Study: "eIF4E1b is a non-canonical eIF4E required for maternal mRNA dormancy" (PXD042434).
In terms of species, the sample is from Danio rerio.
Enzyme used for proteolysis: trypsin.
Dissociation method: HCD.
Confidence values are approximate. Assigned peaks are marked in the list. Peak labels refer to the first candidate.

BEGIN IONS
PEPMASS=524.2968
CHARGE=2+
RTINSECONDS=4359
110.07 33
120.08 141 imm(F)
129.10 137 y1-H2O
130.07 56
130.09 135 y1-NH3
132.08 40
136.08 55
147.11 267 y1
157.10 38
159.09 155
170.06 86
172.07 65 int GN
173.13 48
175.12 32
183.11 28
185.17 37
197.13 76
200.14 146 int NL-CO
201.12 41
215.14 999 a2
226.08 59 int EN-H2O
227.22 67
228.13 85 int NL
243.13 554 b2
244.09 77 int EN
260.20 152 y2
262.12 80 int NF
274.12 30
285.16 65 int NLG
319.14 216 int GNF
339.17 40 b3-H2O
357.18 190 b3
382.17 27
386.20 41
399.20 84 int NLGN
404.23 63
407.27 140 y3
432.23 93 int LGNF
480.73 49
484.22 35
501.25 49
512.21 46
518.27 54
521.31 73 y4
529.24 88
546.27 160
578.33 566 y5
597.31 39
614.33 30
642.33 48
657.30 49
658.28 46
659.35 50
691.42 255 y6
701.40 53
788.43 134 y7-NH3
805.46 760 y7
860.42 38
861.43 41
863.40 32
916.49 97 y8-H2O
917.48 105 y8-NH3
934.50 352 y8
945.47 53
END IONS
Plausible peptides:
#1 LENLGNFIK: confident, 99%
Formula: C48H78N12O14; Intensity explained: 76%; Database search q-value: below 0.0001; Neutral mass: 1046.579 Da